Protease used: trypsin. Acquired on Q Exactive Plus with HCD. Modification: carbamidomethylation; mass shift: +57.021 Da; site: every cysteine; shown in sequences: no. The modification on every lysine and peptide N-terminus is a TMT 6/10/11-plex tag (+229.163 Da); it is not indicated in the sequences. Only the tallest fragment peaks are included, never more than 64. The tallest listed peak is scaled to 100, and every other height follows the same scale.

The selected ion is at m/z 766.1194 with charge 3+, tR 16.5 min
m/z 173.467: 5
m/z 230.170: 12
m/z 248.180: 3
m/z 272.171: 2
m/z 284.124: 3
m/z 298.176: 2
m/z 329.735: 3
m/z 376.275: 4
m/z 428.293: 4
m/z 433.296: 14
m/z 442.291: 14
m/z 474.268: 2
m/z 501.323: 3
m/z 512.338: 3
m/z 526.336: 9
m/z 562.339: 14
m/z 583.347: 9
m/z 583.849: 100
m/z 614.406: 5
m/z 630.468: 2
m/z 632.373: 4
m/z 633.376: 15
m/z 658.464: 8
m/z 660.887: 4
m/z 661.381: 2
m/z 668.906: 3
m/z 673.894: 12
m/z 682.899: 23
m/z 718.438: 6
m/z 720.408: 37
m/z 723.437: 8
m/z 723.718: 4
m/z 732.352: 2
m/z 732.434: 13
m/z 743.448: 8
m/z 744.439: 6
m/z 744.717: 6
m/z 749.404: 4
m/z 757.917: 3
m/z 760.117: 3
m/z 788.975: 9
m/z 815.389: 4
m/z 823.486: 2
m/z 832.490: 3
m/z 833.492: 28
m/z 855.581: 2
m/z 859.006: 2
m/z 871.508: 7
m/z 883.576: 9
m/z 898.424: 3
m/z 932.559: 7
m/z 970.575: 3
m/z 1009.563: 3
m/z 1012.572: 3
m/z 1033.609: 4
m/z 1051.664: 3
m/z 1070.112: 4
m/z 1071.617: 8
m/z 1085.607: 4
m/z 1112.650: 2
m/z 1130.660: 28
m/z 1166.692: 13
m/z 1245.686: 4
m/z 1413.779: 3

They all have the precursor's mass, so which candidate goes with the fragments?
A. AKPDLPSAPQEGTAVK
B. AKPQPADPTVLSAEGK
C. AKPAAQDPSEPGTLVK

B

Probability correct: 0.99
Assignments:
230.170 → tag ion
284.124 → int(PAD)
298.176 → int(PTV)
329.735 → b2++
376.275 → y1+
433.296 → y2+
442.291 → b4++
526.336 → b6++
562.339 → y3+
583.849 → b7++
630.468 → a2+
632.373 → b8++
633.376 → y4+
658.464 → b2+
673.894 → b9-H2O++
682.899 → b9++
720.408 → y5+
732.434 → b10++
760.117 → precursor-H2O+++
788.975 → b11++
823.486 → b12-H2O++
832.490 → b12++
833.492 → y6+
855.581 → a4+
859.006 → b13-H2O++
883.576 → b4+
932.559 → y7+
1033.609 → y8+
1051.664 → b6+
1112.650 → y9-H2O+
1130.660 → y9+
1166.692 → b7+
1245.686 → y10+
1413.779 → y12+